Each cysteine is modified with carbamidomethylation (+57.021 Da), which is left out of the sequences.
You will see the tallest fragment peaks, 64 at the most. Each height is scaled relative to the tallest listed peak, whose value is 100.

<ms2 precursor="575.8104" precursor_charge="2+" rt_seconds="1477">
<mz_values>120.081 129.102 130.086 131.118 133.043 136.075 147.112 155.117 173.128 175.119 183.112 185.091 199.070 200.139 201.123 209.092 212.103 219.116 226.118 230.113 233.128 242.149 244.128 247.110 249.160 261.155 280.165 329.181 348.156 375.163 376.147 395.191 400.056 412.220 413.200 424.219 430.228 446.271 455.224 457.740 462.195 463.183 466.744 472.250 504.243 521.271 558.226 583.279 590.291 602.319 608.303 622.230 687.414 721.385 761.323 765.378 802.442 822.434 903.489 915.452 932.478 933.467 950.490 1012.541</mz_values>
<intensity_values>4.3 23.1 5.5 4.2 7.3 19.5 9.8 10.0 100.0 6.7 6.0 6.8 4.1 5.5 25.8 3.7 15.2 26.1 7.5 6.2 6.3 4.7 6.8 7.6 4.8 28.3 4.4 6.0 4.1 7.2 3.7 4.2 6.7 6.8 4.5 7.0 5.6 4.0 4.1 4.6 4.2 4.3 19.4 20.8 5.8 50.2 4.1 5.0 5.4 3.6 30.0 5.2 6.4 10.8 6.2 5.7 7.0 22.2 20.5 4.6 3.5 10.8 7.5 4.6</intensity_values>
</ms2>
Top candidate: SLQTLSPYNK (confident)
Chemical formula: C51H83N13O17; Monoisotopic mass: 1149.6030 Da; Share of listed intensity explained: 67%; Cleavages seen: 8 of 9; Protein match: Bile salt-activated lipase (CEL, P19835); Protein positions: 221-230; Precursor neutral mass: 1149.606 Da; Stretches of unproven order: S1-L2
Assigned peaks: 173.128 (a2) | 521.271 (y4) | 608.303 (y5) | 261.155 (y2) | 201.123 (b2) | 129.102 (y1-18) | 822.434 (y7) | 136.075 (immonium Y) | 466.744 (y8-18^2) | 212.103 (internal QT-18) | 721.385 (y6) | 933.467 (y8-17) | 147.112 (y1) | 950.490 (y8) | 375.163 (internal PYN) | 424.219 (y3) | 244.128 (y2-17) | 412.220 (b4-18) | 185.091 (internal SP) | 230.113 (internal QT) | 183.112 (b2-18) | 329.181 (b3) | 504.243 (y4-17) | 430.228 (b4) | 130.086 (y1-17) | 590.291 (y5-18) | 242.149 (internal LQ) | 413.200 (b4-17) | 462.195 (internal SPYN) | 348.156 (internal SPY) | 932.478 (y8-18)

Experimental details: Taxon: Homo sapiens. Fragmentation mode: HCD.